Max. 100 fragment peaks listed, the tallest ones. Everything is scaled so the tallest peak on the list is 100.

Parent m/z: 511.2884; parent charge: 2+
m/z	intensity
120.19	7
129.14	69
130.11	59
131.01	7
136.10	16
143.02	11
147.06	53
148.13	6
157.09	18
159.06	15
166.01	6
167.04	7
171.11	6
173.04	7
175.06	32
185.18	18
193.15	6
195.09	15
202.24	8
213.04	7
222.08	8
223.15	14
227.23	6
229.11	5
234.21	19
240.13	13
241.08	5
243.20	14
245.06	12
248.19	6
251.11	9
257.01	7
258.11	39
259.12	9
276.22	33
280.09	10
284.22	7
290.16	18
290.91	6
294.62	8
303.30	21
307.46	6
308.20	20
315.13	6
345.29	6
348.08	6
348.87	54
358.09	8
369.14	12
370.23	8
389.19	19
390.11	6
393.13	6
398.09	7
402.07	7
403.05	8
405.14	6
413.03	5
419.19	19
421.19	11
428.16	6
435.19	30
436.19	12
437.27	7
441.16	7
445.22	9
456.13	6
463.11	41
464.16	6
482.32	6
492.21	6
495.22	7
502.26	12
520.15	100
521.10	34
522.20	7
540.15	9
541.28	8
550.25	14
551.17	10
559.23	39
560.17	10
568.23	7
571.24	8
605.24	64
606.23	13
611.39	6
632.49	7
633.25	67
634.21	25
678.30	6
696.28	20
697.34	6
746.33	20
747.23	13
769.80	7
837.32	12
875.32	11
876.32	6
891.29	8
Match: [Ammonia-loss]-QTIHGILEK
Confidence: secure
Chemical formula: C46H76N12O14
Calculated mass: 1020.5604 Da
Precursor error: +1.8 ppm
Share of listed intensity explained: 40%
Observed mass: 1020.562 Da
Peak assignments: y1 (147.06); y2 (276.22); y3 (389.19); y5 (559.23); y5²⁺ (280.09); y6 (696.28); y6²⁺ (348.87); b2 (213.04); b4 (463.11); b5 (520.15); b6 (633.25); b7 (746.33); b8 (875.32); y6-H2O (678.30); b2-H2O (195.09); b4-H2O (445.22); a5 (492.21); y3+i (390.11); b4+i (464.16); b5+i (521.10); y5+i (560.17); b6+i (634.21); y6+i (697.34); b7+i (747.23); b8+i (876.32)

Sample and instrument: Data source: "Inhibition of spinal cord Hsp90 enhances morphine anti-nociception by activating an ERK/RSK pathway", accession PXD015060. The sample was prepared from Mus musculus. Sample details: material: spinal cord lysate; extract: SDS-PAGE gel slice, in-gel trypsin digest. The peptides were measured on Orbitrap Fusion Lumos. Expect fragment mass errors of up to 0.5 m/z.